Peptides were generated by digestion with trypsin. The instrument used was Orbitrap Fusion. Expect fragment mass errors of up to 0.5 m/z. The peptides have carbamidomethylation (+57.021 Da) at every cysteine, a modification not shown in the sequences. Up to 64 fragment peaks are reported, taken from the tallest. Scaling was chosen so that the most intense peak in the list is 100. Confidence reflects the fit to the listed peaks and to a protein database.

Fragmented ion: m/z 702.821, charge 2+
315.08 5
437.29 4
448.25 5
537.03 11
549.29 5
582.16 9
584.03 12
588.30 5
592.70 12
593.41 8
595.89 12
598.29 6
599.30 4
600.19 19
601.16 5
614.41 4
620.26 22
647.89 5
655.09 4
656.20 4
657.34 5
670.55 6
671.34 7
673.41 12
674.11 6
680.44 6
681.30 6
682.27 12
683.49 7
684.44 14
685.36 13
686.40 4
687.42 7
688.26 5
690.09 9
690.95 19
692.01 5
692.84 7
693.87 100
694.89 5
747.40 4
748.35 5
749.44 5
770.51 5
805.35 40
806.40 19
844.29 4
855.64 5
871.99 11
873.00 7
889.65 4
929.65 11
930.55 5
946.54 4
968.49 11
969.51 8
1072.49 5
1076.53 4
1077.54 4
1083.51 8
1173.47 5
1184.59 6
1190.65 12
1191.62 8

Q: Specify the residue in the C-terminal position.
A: Lysine [K].

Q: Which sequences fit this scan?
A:
- GYTDYPFLDEGK (firm)

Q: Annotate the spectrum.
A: 315.08 y3-H2O; 437.29 b4; 448.25 y4; 582.16 b5-H2O; 584.03 y10-H2O++; 592.70 y10++; 600.19 b5; 601.16 b5 isotope; 693.87 parent-H2O++; 805.35 y7; 806.40 y7 isotope; 844.29 b7; 968.49 y8; 969.51 y8 isotope; 1072.49 b9; 1083.51 y9; 1173.47 a10; 1184.59 y10